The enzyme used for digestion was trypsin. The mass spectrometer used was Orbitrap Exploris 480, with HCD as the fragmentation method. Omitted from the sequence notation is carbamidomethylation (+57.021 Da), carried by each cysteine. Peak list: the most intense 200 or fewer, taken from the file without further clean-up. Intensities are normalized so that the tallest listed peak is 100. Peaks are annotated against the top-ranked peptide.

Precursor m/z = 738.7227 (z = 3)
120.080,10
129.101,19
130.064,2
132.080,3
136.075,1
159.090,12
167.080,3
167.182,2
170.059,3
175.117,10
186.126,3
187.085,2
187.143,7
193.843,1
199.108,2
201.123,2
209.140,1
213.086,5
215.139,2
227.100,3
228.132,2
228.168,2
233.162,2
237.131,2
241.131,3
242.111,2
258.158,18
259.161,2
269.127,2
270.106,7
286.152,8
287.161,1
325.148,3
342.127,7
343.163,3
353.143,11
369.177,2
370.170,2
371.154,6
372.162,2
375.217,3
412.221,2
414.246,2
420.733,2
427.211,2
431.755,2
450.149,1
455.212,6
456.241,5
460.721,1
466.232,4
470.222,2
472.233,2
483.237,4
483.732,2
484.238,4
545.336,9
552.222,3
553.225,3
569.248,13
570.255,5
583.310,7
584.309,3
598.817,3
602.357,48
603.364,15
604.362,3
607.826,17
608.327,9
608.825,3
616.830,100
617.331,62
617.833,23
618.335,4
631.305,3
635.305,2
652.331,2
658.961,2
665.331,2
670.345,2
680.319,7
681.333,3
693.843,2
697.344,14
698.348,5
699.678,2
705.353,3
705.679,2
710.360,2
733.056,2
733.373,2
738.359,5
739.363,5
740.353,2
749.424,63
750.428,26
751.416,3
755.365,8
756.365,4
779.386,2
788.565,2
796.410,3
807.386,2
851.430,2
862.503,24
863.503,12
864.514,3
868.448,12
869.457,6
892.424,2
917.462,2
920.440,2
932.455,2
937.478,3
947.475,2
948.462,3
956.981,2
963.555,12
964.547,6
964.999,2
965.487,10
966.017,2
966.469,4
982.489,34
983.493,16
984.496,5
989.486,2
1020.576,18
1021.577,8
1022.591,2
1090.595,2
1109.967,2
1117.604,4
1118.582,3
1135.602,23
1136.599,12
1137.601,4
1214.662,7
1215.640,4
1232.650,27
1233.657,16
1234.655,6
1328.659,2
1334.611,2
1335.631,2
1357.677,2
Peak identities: 120.080 immonium F; 159.090 immonium W; 175.117 y1; 187.143 int. TL-CO; 199.108 int. PE-CO; 201.123 int. SL; 213.086 int. PN[Deamidated]; 215.139 int. TL; 227.100 int. PE; 228.132 int. LN; 228.168 int. VK; 258.158 a2; 259.161 a2+i; 270.106 int. PN[Deamidated]G; 286.152 b2; 342.127 int. PED; 371.154 int. PN[Deamidated]GT; 375.217 y7(2+); 414.246 b3; 431.755 y8(2+); 455.212 int. PEDL; 470.222 int. KPED; 483.237 b8-NH3(2+); 484.238 int. PN[Deamidated]GTL; 545.336 y5; 569.248 int. PEDLN; 570.255 int. PEDLN+i; 602.357 y6; 603.364 y6+i; 604.362 y6+2i; 607.826 y12-H2O(2+); 608.327 y12-H2O(2+)+i; 608.825 y12-H2O(2+)+2i; 616.830 y12(2+); 617.331 y12(2+)+i; 617.833 y12(2+)+2i; 618.335 y12(2+)+3i; 631.305 int. PN[Deamidated]GTLF; 665.331 y13-NH3(2+); 749.424 y7; 750.428 y7+i; 755.365 b6; 756.365 b6+i; 779.386 y15-NH3(2+); 851.430 b7-NH3; 862.503 y8; 863.503 y8+i; 864.514 y8+2i; 868.448 b7; 869.457 b7+i; 963.555 y9; 964.999 y18(2+); 982.489 b8; 983.493 b8+i; 984.496 b8+2i; 1020.576 y10; 1021.577 y10+i; 1118.582 y11-NH3; 1135.602 y11; 1136.599 y11+i; 1137.601 y11+2i; 1232.650 y12; 1233.657 y12+i; 1234.655 y12+2i
Rank 1: WVKPEDLNPN[Deamidated]GTLFGGSLLR 0.99
Modified residues: deamidation on N10; Elemental formula: C101H156N26O30; Calculated monoisotopic mass: 2213.1481 Da; Explained intensity: 75%; Bond coverage: 13 of 19; Observed mass: 2213.146 Da